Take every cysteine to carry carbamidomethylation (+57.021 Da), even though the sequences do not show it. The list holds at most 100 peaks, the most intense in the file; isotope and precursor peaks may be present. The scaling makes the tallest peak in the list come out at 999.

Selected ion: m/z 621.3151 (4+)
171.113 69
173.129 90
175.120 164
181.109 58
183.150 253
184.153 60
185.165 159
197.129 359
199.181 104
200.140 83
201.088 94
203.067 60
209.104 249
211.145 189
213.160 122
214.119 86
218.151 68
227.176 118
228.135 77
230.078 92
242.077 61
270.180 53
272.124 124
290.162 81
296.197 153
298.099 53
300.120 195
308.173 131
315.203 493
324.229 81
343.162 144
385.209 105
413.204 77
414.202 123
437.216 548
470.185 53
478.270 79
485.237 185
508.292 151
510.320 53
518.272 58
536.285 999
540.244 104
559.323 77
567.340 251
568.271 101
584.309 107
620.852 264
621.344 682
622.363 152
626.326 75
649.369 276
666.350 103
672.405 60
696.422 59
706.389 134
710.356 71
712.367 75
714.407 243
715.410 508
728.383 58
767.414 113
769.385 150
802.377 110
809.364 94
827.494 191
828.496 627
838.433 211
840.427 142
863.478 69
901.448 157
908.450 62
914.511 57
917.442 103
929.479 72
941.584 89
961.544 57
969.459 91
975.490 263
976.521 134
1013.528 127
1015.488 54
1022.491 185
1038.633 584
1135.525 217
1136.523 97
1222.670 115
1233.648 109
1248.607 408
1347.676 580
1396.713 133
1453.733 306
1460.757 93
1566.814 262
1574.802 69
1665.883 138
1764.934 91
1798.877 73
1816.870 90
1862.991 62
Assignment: HAVEVLGSDNIVLCHATSTYPAK (confidence 0.99)
Mods: only the fixed ones | Calculated mass: 2481.2322 Da | Error: -0.4 ppm | Explained intensity: 37% | Bond coverage: 18 of 22 | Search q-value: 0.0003 | From protein: N,N'-diacetyllegionaminic acid synthase (legI, A0ABY3Z0E1) | Organism: Streptomyces rimosus | Order taken from the database: H1-A2, S8-D9, A16-T17, A22-K23
Explained peaks:
| m/z | ion |
|---|---|
| 218.151 | y2 |
| 315.203 | y3 |
| 478.270 | y4 |
| 290.162 | y5++ |
| 666.350 | y6 |
| 838.433 | y8 |
| 975.490 | y9 |
| 1135.525 | y10 |
| 568.271 | y10++ |
| 1248.607 | y11 |
| 1347.676 | y12 |
| 1460.757 | y13 |
| 1574.802 | y14 |
| 917.442 | y17++ |
| 209.104 | b2 |
| 308.173 | b3 |
| 437.216 | b4 |
| 536.285 | b5 |
| 649.369 | b6 |
| 706.389 | b7 |
| 908.450 | b9 |
| 1022.491 | b10 |
| 200.140 | y2-H2O |
| 518.272 | b5-H2O |
| 181.109 | a2 |
| 508.292 | a5 |
| 270.180 | internal VLG |
| 343.162 | internal DNI |
| 470.185 | internal CHAT |
| 1136.523 | y10 13C |

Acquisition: Sample origin: Streptomyces rimosus subsp. rimosus. Digested with trypsin. The experiment used Q Exactive HF as its mass spectrometer. Note that fragments of known charge are reported as if singly charged.